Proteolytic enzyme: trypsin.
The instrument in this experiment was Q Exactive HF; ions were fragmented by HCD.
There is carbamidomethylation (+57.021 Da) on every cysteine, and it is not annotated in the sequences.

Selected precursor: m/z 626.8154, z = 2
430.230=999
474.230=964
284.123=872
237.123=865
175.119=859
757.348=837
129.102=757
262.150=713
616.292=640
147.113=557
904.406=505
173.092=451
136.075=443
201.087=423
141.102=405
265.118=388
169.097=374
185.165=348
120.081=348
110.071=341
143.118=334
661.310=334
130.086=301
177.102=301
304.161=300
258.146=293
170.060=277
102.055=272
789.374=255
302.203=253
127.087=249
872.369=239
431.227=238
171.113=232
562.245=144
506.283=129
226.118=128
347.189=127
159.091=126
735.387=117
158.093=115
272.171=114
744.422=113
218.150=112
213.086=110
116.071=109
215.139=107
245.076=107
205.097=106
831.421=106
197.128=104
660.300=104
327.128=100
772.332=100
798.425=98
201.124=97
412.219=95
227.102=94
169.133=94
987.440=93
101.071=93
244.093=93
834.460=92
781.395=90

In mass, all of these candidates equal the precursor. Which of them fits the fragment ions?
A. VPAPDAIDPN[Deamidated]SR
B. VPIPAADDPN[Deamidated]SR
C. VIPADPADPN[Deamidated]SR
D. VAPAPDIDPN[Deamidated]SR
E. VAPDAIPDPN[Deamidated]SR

Candidate C. b and y ions matched: 4 for A, 4 for B, 6 for C, 4 for D and 4 for E.

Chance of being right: 99%
Assigned peaks: 158.093 -> y(1)-NH3+, 175.119 -> y(1)+, 185.165 -> a(2)+, 262.150 -> y(2)+, 284.123 -> internal-PAD, 474.230 -> y(4)+, 660.300 -> y(6)+, 757.348 -> y(7)+, 872.369 -> y(8)+